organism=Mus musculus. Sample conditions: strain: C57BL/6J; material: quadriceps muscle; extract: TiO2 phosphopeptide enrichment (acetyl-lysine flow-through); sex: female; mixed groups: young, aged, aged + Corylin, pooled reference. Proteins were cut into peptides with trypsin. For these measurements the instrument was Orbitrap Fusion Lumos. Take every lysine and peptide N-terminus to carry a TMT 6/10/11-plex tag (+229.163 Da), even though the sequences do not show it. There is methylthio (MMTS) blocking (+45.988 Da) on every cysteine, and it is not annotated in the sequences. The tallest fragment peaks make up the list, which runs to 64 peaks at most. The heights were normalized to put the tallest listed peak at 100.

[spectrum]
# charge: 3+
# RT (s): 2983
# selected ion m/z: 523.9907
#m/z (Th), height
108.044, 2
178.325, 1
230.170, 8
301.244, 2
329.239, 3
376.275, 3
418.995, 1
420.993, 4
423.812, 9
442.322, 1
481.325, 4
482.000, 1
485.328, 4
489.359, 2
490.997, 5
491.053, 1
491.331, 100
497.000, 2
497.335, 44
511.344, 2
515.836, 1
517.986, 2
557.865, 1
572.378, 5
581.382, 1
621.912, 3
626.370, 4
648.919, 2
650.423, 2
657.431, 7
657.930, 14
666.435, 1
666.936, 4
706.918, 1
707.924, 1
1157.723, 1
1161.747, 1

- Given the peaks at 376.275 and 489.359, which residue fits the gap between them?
  The gap amounts to 113.084; the matching residue is leucine or isoleucine (L/I) at residue mass 113.084.

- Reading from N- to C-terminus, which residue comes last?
  K, lysine.

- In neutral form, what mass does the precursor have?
  1568.950 Da, i.e. (m/z − 1.00728) × 3.

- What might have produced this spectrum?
  VLS[Phospho]DKLK, confident

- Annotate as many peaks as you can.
  y1	376.28
y2	489.36
y3(2+)	423.81
y4(2+)	481.33
b1	329.24
b2	442.32
y5-H3PO4(2+)	515.84
y6-H3PO4(2+)	572.38
b3-H3PO4	511.34
b4-H3PO4	626.37
a1	301.24
p-H3PO4(3+)	491.33
p-H2O(3+)	517.99
whole tag	230.17

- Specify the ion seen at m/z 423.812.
  The signal at m/z 423.812 is annotated y3(2+): the last 3 residues (KLK), charge 2+.

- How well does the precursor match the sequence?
  The m/z calculates to 523.9910, so the error is -0.5 ppm.